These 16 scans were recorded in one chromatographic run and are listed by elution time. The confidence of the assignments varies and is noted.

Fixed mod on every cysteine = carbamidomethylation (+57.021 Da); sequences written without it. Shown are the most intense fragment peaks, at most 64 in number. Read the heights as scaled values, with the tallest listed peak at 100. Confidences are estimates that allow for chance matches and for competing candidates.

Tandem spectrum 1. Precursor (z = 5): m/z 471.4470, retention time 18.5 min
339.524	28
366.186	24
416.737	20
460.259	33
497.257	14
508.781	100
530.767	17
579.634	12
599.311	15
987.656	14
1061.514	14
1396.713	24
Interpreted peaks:
m/z 416.737: y7^2
m/z 460.259: y8^2 +S
m/z 508.781: y9^2 +P
m/z 339.524: y9^3
m/z 530.767: b9^2
ID: FKERVVDEGYNPSYGARPLR
Assignment confidence: 60%
Other contenders: none in contention

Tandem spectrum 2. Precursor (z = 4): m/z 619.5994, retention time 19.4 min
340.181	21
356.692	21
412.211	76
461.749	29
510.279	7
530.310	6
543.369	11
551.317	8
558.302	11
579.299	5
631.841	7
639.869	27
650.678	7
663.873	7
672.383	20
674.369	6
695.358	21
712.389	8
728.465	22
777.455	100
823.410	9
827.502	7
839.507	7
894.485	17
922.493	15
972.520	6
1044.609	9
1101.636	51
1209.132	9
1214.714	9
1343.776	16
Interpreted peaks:
m/z 543.369: y5
m/z 728.465: y7 +GK
m/z 1044.609: y10 +STQ
m/z 1101.636: y11 +G
m/z 551.317: y11^2
m/z 1214.714: y12 +I
m/z 1343.776: y13 +E
m/z 672.383: y13^2
m/z 777.455: y15^2 +PI
m/z 558.302: b6
m/z 695.358: b7 +H
m/z 823.410: b8 +Q
m/z 412.211: b8^2
m/z 922.493: b9 +V
m/z 461.749: b9^2
m/z 510.279: b10^2 +P
m/z 839.507: y8-NH3
m/z 663.873: y13-NH3^2
m/z 894.485: a9
ID: RVGGSTHQVPIEIGSTQGKALAIR
Assignment confidence: 90%
Other contenders: none in contention

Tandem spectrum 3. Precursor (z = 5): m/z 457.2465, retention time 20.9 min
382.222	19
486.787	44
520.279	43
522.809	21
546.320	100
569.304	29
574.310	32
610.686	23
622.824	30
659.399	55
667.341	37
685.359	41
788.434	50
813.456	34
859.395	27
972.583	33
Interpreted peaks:
m/z 546.320: y4
m/z 659.399: y5 +I
m/z 788.434: y6 +E
m/z 685.359: b6
m/z 813.456: b7 +K
m/z 520.279: b9^2 +PE
m/z 667.341: b6-H2O
ID: TQRGIEKPEPPNFEIGWKR
Assignment confidence: 90%
Other contenders: none in contention

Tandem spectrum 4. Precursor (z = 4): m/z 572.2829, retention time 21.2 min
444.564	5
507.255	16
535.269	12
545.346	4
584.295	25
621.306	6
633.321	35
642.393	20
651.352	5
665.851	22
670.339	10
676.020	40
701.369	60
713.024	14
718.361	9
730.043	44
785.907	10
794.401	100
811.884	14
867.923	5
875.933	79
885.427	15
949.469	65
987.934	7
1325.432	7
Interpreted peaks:
m/z 665.851: y11^2
m/z 701.369: y12^2 +A
m/z 794.401: y13^2 +W
m/z 875.933: y14^2 +Y
m/z 584.295: y14^3
m/z 949.469: y15^2 +F
m/z 633.321: y15^3
m/z 676.020: y16^3 +K
m/z 785.907: y13-NH3^2
ID: MEKFYWAPTREDRIGVCK
Assignment confidence: 90%
Other contenders: none in contention

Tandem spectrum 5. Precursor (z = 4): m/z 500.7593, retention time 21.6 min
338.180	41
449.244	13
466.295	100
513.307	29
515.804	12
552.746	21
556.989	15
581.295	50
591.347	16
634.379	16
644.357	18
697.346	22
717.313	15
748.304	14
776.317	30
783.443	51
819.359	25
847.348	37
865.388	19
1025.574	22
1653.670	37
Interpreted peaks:
m/z 338.180: y2 +YR
m/z 783.443: y6
m/z 1025.574: y8 +EI
m/z 776.317: b6
m/z 847.348: b7 +A
m/z 552.746: b9^2 +KE
m/z 449.244: y3-NH3
m/z 819.359: a7
ID: (pyro)-QCFRSNAKEIGFIKYR
Assignment confidence: 90%
Other contenders: none in contention

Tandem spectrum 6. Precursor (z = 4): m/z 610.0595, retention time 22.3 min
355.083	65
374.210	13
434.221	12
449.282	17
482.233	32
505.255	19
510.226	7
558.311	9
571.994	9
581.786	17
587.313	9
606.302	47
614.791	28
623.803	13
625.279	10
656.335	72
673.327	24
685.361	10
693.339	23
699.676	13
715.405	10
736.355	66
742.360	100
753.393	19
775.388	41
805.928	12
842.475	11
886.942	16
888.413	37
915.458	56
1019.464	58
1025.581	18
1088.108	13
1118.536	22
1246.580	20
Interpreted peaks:
m/z 482.233: y4
m/z 888.413: y7 +YDK
m/z 1019.464: y8 +M
m/z 510.226: y8^2
m/z 1118.536: y9 +V
m/z 1246.580: y10 +Q
m/z 623.803: y10^2
m/z 673.327: y11^2 +V
m/z 886.942: y15^2
m/z 915.458: y16^2 +G
m/z 656.335: y17^3 +H
m/z 742.360: y19^3 +EE
m/z 775.388: y20^3 +V
m/z 581.786: y20^4
m/z 736.355: b7
m/z 614.791: y10-H2O^2
m/z 587.313: b11-H2O^2
ID: LVEEHGAVEKVQVMYDKYSGR
Assignment confidence: 99%
Other contenders: none in contention

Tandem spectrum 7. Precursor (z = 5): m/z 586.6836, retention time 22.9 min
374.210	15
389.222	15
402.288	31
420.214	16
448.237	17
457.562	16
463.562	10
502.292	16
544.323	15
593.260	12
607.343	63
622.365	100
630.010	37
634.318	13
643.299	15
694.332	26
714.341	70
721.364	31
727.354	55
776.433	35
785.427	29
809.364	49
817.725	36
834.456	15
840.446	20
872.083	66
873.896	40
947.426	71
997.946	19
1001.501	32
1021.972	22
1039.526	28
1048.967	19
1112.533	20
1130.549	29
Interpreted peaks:
m/z 402.288: y3 +VRK
m/z 622.365: y5 +GY
m/z 785.427: y6 +Y
m/z 1001.501: y8 +SE
m/z 1130.549: y9 +E
m/z 420.214: y10^3 +K
m/z 809.364: y13^2 +DDE
m/z 873.896: y14^2 +E
m/z 947.426: y15^2 +F
m/z 997.946: y16^2 +T
m/z 817.725: y21^3
m/z 872.083: y22^3 +Y
m/z 721.364: b7
m/z 834.456: b8 +L
m/z 714.341: b13^2
m/z 1112.533: y9-H2O
ID: PAFYGGKLTTFEDDEKESEYGYVRK
Assignment confidence: 99%
Other contenders: none in contention

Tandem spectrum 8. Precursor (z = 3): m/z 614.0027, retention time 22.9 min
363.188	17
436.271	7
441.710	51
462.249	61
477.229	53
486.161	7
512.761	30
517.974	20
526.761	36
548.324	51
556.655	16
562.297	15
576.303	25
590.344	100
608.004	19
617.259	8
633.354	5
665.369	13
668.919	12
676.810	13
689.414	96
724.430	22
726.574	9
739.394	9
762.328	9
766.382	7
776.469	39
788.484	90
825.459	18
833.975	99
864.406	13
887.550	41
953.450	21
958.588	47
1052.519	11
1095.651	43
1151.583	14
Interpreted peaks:
m/z 462.249: y4
m/z 590.344: y5 +K
m/z 689.414: y6 +V
m/z 788.484: y7 +V
m/z 887.550: y8 +V
m/z 958.588: y9 +A
m/z 1095.651: y10 +H
m/z 548.324: y10^2
m/z 668.919: y12^2 +IK
m/z 776.469: y14^2 +SQ
m/z 517.974: y14^3
m/z 833.975: y15^2 +D
m/z 617.259: b5
m/z 441.710: b7^2 +KH
m/z 953.450: b8 +A
m/z 477.229: b8^2
m/z 1052.519: b9 +V
m/z 526.761: b9^2
m/z 1151.583: b10 +V
m/z 576.303: b10^2
m/z 724.430: y13-NH3^2
m/z 825.459: y15-NH3^2
m/z 486.161: b4-H2O
m/z 864.406: b7-H2O
m/z 608.004: parent-H2O^3
ID: (ac)-MDSQIKHAVVVKVMGR
Assignment confidence: 99%
Other contenders: none in contention

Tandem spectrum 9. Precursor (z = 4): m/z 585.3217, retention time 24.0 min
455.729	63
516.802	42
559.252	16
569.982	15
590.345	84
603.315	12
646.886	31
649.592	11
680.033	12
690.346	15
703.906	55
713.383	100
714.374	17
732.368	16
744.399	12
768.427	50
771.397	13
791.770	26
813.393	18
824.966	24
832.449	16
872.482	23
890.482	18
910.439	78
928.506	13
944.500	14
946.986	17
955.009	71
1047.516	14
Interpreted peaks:
m/z 516.802: y10^2
m/z 590.345: y11^2 +F
m/z 646.886: y12^2 +L
m/z 703.906: y13^2 +N
m/z 768.427: y14^2 +E
m/z 824.966: y15^2 +L
m/z 890.482: y16^2 +M
m/z 955.009: y17^2 +E
m/z 713.383: y19^3 +TK
m/z 690.346: b6
ID: TVTKEMLENLFSEKGKVVSAK
Assignment confidence: 90%
Other contenders: none in contention

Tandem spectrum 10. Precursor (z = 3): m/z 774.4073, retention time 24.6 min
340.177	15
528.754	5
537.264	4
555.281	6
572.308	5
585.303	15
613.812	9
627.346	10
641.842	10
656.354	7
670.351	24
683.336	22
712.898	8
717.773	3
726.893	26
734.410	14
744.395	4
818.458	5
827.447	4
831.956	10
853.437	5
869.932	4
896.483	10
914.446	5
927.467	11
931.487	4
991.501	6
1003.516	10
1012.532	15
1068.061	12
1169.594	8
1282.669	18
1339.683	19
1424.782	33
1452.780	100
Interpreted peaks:
m/z 627.346: b6
m/z 927.467: b10
m/z 528.754: b11^2 +E
m/z 1169.594: b12 +L
m/z 585.303: b12^2
m/z 1282.669: b13 +L
m/z 641.842: b13^2
m/z 1339.683: b14 +G
m/z 670.351: b14^2
m/z 1452.780: b15 +L
m/z 726.893: b15^2
m/z 831.956: b17^2 +PL
m/z 896.483: b18^2 +E
m/z 1068.061: b21^2 +SQQ
m/z 1003.516: y20-NH3^2
m/z 931.487: b19-NH3^2
m/z 1424.782: a15
m/z 555.281: internal PLESQ
m/z 683.336: internal PLESQQ
ID: AARKAEAGGDELLGLPLESQQPA
Assignment confidence: 90%
Other contenders: none in contention

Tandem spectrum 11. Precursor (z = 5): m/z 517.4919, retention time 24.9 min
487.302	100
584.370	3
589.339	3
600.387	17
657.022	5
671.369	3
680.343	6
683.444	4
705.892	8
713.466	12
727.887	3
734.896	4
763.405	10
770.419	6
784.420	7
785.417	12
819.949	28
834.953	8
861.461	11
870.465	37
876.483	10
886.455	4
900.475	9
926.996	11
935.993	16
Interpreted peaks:
m/z 487.302: y4
m/z 600.387: y5 +I
m/z 713.466: y6 +I
m/z 900.475: b15^2
m/z 935.993: b16^2 +A
m/z 926.996: b16-H2O^2
ID: MTLDFHTNKKILEEVAIIPSKR
Assignment confidence: 60%
Other contenders: none in contention

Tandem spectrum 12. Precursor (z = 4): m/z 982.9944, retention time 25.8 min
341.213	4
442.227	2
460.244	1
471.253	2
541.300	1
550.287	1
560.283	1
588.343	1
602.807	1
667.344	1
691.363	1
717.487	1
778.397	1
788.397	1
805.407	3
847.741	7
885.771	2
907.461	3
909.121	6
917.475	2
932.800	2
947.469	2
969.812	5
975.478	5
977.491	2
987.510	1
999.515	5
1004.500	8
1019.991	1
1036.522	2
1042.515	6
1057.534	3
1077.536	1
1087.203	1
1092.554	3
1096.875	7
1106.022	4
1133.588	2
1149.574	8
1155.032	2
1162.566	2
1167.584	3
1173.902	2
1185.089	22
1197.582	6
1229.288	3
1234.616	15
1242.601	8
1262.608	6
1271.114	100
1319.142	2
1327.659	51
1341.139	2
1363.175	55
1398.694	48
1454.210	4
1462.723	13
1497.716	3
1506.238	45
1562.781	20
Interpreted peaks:
m/z 460.244: y4
m/z 588.343: y5 +K
m/z 947.469: y8 +TEE
m/z 907.461: y16^2
m/z 999.515: y18^2 +AI
m/z 1092.554: y20^2 +AD
m/z 1149.574: y21^2 +N
m/z 1185.089: y22^2 +A
m/z 1242.601: y23^2 +D
m/z 1271.114: y24^2 +G
m/z 847.741: y24^3
m/z 1327.659: y25^2 +L
m/z 1363.175: y26^2 +A
m/z 909.121: y26^3
m/z 1398.694: y27^2 +A
m/z 932.800: y27^3
m/z 1462.723: y28^2 +Q
m/z 975.478: y28^3
m/z 1506.238: y29^2 +S
m/z 1004.500: y29^3
m/z 1562.781: y30^2 +L
m/z 1234.616: y35^3
m/z 541.300: b5
m/z 805.407: b7 +TY
m/z 1133.588: b10 +LSQ
m/z 442.227: y4-H2O
m/z 1262.608: y24-NH3^2
m/z 1319.142: y25-NH3^2
m/z 1454.210: y28-NH3^2
m/z 1497.716: y29-NH3^2
m/z 987.510: b9-H2O
ID: VQLAETYLSQAALGDANADAIGRGTFYGKTEEKEPSK
Assignment confidence: 99%
Other contenders: none in contention

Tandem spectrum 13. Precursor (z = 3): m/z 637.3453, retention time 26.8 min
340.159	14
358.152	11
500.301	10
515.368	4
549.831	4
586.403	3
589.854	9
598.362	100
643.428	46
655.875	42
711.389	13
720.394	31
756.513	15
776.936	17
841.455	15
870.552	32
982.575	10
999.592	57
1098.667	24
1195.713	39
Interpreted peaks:
m/z 515.368: y4
m/z 586.403: y5 +A
m/z 643.428: y6 +G
m/z 756.513: y7 +I
m/z 870.552: y8 +N
m/z 999.592: y9 +E
m/z 500.301: y9^2
m/z 1098.667: y10 +V
m/z 549.831: y10^2
m/z 1195.713: y11 +P
m/z 598.362: y11^2
m/z 655.875: y12^2 +D
m/z 720.394: y13^2 +E
m/z 776.936: y14^2 +L
m/z 841.455: y15^2 +E
m/z 982.575: y9-NH3
m/z 589.854: y11-NH3^2
m/z 711.389: y13-H2O^2
ID: EVELEDPVENIGAKLVR
Assignment confidence: 99%
Other contenders: none in contention

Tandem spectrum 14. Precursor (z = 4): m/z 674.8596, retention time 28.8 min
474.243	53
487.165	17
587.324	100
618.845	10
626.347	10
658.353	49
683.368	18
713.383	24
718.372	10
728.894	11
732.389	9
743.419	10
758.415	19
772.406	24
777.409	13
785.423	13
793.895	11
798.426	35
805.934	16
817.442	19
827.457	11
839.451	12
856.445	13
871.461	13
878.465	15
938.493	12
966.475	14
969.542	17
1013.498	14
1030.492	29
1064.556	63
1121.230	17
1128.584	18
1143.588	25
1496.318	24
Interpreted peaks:
m/z 474.243: y4
m/z 587.324: y5 +L
m/z 658.353: y6 +A
m/z 772.406: y7 +N
m/z 1030.492: y10 +GSN
m/z 1143.588: y11 +L
m/z 728.894: y14^2 +GKQ
m/z 785.423: y15^2 +L
m/z 713.383: b14^2
m/z 777.409: b15^2 +Q
ID: IVLEMAGVENALGKQLGSNNALNNAR
Assignment confidence: 90%
Other contenders: none in contention

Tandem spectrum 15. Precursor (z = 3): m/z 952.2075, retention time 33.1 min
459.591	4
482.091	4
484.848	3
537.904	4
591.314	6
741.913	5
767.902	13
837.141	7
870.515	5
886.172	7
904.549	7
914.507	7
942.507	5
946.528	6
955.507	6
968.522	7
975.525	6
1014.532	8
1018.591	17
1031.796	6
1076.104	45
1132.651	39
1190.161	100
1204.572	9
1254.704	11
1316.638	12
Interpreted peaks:
m/z 741.913: y14^2
m/z 904.549: y17^2 +ILV
m/z 1018.591: y19^2 +EV
m/z 1076.104: y20^2 +D
m/z 1132.651: y21^2 +I
m/z 1190.161: y22^2 +D
m/z 914.507: y25^3 +SFK
m/z 591.314: b5
m/z 946.528: parent-NH3^3
ID: LSFKDIDEVILVGGSTRIPAVQELVR
Assignment confidence: 60%
Other contenders: none in contention

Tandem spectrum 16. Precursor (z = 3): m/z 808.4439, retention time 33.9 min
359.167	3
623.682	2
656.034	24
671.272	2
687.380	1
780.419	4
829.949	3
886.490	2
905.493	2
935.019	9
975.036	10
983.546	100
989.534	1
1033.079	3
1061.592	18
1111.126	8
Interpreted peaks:
m/z 687.380: y13^2
m/z 780.419: y14^2 +W
m/z 829.949: y15^2 +V
m/z 886.490: y16^2 +L
m/z 935.019: y17^2 +P
m/z 983.546: y18^2 +P
m/z 1033.079: y19^2 +V
m/z 1061.592: y20^2 +G
m/z 1111.126: y21^2 +V
m/z 975.036: y18-NH3^2
ID: AMVGVPPLVWSQTLEAAASRLAR
Assignment confidence: 90%
Other contenders: none in contention

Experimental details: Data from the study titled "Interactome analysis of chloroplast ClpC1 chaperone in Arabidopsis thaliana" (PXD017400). Species: Arabidopsis thaliana. The sample: material: rosette leaf, StrepTactin affinity eluate. The digestion used trypsin. Acquired on Q Exactive.